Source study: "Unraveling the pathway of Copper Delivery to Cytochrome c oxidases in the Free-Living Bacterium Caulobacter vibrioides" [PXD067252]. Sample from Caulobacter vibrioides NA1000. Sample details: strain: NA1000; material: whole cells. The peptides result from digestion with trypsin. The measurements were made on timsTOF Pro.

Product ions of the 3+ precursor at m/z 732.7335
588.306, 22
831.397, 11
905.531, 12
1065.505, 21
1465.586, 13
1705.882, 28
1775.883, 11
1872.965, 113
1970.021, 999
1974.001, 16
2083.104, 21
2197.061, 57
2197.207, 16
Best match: LLPPAAQAALGKPHQDGVGAER
Reliability: 90%
Modifications: none; Elemental formula: C96H158N30O29; Explained intensity: 89%; Bonds covered: 6 of 21; Organism: Caulobacter vibrioides; Observed mass: 2195.179 Da; Peptide ends: one end was not made by the enzyme; Residues whose order the peaks leave open: P4-K12, P13-H14, Q15-D16, G17-R22
Assigned peaks:
m/z 588.306: y6
m/z 831.397: y8
m/z 1065.505: y10
m/z 1872.965: y19
m/z 1970.021: y20
m/z 2083.104: y21